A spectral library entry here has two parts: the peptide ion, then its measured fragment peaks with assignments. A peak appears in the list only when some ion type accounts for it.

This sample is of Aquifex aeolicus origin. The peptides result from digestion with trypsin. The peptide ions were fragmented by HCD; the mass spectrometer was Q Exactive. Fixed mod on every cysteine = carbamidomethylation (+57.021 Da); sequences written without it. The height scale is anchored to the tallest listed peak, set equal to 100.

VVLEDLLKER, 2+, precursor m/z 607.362
1015.578  100 y8
171.149  62 a2
199.144  49 b2
902.494  47 y7
508.293  47 y8++
773.451  38 y6
557.827  21 y9++
658.424  19 y5
545.341  15 y4
432.257  10 y3
175.119  9 y1
1114.646  9 y9
451.750  8 y7++
358.160  7 int. LED
312.228  7 b3
243.134  6 int. LE
304.161  5 y2
185.165  5 int. VL-CO
387.229  5 y6++
884.487  5 y7-H2O
215.139  5 int. LE-CO
213.160  4 int. VL
998.557  4 y8-NH3
442.745  3 y7-H2O++
997.568  2 y8-H2O
556.301  2 b5
342.204  2 int. VLE
471.245  2 int. LEDL
885.474  2 y7-NH3
457.229  2 int. VLED
441.272  2 b4
598.355  2 parent-H2O++
415.231  1 y3-NH3
Chance of being right: 0.99

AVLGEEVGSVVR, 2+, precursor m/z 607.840
931.484  100 y9
1044.567  52 y10
171.113  47 b2
517.309  45 y5
745.420  35 y7
616.377  28 y6
874.462  20 y8
300.155  10 int. LGE
175.119  8 y1
284.196  6 b3
429.198  6 int. LGEE
460.287  6 y4
259.093  5 int. EE
316.114  4 int. GEE
187.071  4 int. GE
913.474  4 y9-H2O
522.789  4 y10++
341.218  3 b4
274.187  3 y2
373.256  3 y3
358.161  2 int. EEV
599.304  2 b6
Chance of being right: 0.99